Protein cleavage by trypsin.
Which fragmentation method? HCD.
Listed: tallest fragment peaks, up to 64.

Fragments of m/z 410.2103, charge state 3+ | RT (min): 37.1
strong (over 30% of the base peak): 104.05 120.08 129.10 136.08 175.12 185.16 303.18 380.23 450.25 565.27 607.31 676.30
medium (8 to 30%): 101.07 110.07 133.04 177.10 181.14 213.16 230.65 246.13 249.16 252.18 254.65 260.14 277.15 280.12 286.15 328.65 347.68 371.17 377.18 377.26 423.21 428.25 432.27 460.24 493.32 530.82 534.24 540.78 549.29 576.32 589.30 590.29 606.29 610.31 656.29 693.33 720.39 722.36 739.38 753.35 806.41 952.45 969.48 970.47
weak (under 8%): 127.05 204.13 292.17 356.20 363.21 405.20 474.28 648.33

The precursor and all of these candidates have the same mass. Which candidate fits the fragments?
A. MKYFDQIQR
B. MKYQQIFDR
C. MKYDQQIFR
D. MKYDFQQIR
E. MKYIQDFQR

Result: E, MKYIQDFQR. Matched b and y ions stand at 7 for A, 6 for B, 6 for C, 6 for D and 10 for E.

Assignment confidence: very high
Identified fragments: 101.07 imm Q | 104.05 imm M | 120.08 imm F | 136.08 imm Y | 175.12 y1 | 249.16 internal YI-CO | 260.14 b2 | 277.15 internal YI | 286.15 y2-NH3 | 292.17 internal KY | 303.18 y2 | 405.20 b3-H2O | 423.21 b3 | 450.25 y3 | 540.78 y8-NH3++ | 549.29 y8++ | 565.27 y4 | 676.30 y5-NH3 | 693.33 y5 | 806.41 y6 | 952.45 y7-NH3 | 969.48 y7